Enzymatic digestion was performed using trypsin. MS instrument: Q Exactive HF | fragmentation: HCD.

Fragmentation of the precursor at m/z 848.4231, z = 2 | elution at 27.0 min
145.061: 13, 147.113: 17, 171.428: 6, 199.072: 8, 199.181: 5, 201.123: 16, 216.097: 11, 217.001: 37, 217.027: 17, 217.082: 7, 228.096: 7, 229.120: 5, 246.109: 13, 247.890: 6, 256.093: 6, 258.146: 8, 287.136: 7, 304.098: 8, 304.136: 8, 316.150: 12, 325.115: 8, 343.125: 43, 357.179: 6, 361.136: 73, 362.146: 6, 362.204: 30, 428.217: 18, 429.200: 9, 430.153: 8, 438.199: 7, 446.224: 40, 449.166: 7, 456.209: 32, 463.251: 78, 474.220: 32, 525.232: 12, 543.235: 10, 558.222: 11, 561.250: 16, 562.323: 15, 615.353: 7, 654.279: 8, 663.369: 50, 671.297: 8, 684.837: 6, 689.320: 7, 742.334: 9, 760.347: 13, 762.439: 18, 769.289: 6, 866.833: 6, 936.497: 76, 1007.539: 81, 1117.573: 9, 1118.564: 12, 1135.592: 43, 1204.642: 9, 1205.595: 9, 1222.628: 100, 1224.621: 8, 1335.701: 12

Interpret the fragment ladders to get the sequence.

At charge 2+, a precursor m/z of 848.4231 gives a neutral mass of 1694.832 Da.

y ladder, read from the C-terminal end, beginning with water plus a proton (19.018):
y1 147.113: +128.095 = K
y3 362.204: +215.091 = a gap (could be N + T, or Q + S, in either order)
y4 463.251: +101.047 = T
y5 562.323: +99.072 = V
y6 663.369: +101.046 = T
y7 762.439: +99.070 = V
y9 936.497: +174.058 = a mass that would fit S + S
y10 1007.539: +71.042 = A
y11 1135.592: +128.053 = Q
y12 1222.628: +87.036 = S
y13 1335.701: +113.073 = L/I
Remaining mass between the last y ion and MH+: 360.14 = a stretch of undetermined residues

From a start of one proton (1.007), the b ions read from the N-terminal end:
b2 145.061: +144.054 = a gap (could be G + S, in either order)
b3 246.109: +101.048 = T
b4 361.136: +115.027 = D
b5 474.220: +113.084 = L/I
b6 561.250: +87.030 = S
b8 760.347: +199.097 = a gap (could be A + Q, in either order)

The steps fix [144.054 Da]TDLSQA[174.058 Da]VTVT[215.091 Da]K, where a mass stands for residues that they leave open. Mass does not tell L from I, so L stands for either.

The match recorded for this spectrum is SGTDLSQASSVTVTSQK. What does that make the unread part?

- SG: calculated 144.053, observed 144.054
- SS: calculated 174.064, observed 174.058
- SQ: calculated 215.091, observed 215.091
Calculated mass 1694.832 Da; observed 1694.832 Da.

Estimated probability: 0.99
Assigned peaks:
b2 145.061
y1 147.113
internal-TD-H2O 199.072
internal-LS 201.123
internal-SQ 216.097
internal-TD 217.082
b3-H2O 228.096
internal-DL 229.120
b3 246.109
y2-NH3 258.146
internal-SQA 287.136
internal-DLS 316.150
b4-H2O 343.125
b4 361.136
y3 362.204
y4-NH3 446.224
b5-H2O 456.209
y4 463.251
b5 474.220
b6-H2O 543.235
b6 561.250
y5 562.323
y6 663.369
b7-H2O 671.297
b8-H2O 742.334
b8 760.347
y7 762.439
y9 936.497
y10 1007.539
y11-H2O 1117.573
y11-NH3 1118.564
y11 1135.592
y12-NH3 1205.595
y12 1222.628
y13 1335.701